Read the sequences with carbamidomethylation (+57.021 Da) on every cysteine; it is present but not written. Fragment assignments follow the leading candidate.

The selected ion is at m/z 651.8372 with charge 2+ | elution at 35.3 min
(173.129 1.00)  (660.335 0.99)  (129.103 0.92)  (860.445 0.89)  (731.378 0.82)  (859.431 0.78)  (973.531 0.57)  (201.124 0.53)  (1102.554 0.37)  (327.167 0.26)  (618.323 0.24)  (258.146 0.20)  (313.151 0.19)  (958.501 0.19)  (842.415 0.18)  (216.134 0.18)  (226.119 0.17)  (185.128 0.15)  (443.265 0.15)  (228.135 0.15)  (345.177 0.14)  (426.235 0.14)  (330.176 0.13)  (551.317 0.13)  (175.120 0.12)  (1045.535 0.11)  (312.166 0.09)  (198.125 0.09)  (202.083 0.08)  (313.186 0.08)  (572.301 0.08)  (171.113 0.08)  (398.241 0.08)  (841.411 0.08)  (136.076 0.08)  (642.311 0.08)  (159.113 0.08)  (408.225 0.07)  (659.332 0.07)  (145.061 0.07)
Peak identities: no ion series assigned
First choice: no reliable match

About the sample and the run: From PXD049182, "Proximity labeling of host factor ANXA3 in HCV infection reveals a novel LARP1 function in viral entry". Conditions of this sample: organism: Homo sapiens; hepatitis C virus; strain: Huh7.5; material: cell lysate streptavidin pull-down; extract: biotinylated proteins, streptavidin enrichment, in-gel trypsin digest. Proteins were proteolysed with trypsin. Mass spectrometer Q Exactive, fragmentation HCD.